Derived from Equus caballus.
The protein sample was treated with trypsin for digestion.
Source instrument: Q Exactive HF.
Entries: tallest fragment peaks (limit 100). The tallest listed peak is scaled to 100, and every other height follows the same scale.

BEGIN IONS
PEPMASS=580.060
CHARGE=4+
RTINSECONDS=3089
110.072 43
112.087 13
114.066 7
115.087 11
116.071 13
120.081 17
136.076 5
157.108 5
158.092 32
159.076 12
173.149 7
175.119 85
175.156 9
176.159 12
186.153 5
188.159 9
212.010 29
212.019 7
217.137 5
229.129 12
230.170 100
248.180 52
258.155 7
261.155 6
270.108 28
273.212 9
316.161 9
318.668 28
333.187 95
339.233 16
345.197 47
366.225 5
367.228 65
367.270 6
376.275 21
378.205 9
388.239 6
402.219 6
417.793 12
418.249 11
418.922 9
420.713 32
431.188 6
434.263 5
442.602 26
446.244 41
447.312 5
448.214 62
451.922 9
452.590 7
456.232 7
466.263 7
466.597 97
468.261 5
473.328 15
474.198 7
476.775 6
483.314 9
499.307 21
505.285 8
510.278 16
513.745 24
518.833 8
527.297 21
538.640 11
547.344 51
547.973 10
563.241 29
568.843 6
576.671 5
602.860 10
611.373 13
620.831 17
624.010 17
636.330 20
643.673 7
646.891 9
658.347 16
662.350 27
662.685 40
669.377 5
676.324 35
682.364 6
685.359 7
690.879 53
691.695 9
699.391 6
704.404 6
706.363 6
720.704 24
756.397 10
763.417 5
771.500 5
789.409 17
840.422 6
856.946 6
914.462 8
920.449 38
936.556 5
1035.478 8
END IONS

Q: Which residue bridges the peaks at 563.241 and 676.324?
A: For a gap of 113.083, the match is leucine or isoleucine (L/I), with residue mass 113.084.

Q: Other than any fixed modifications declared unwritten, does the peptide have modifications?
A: Yes. Mods: a TMT 6/10/11-plex tag on the N-terminus and a TMT 6/10/11-plex tag on K5.

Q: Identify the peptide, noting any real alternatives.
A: [TMT6plex]-DTPPK[TMT6plex]REDMILDDSAR
ID confidence: 0.99

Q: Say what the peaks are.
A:
  230.170 whole tag
  466.597 b8 3+
  333.187 y3
  175.119 y1
  448.214 y4
  690.879 b8-NH3 2+
  345.197 b1
  446.244 b2
  662.685 b13 3+ isotope
  920.449 y8
  676.324 y6
  158.092 y1-NH3
  563.241 y5
  662.350 b13 3+
  499.307 b5 2+
  789.409 y7
  624.010 b12 3+
  510.278 b9 3+
  658.347 y15 3+
  112.087 Imm-R-NH3
  229.129 y2-NH3
  159.076 internal SA
  418.249 a2
  547.973 b10 3+
  756.397 b9-NH3 2+
  316.161 y3-NH3
  1035.478 y9
  699.391 b8 2+
  431.188 y4-NH3
  568.843 b6-NH3 2+
  157.108 y1-H2O

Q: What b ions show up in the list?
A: b1, b2, b5, b8, b9, b10, b12 and b13.

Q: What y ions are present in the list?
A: y1, y3, y4, y5, y6, y7, y8, y9 and y15.

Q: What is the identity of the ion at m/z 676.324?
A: The ion at m/z 676.324 is y6, corresponding to the last 6 residues (LDDSAR), charge 1+.

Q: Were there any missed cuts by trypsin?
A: 2; cleavage was missed after K5 and R6.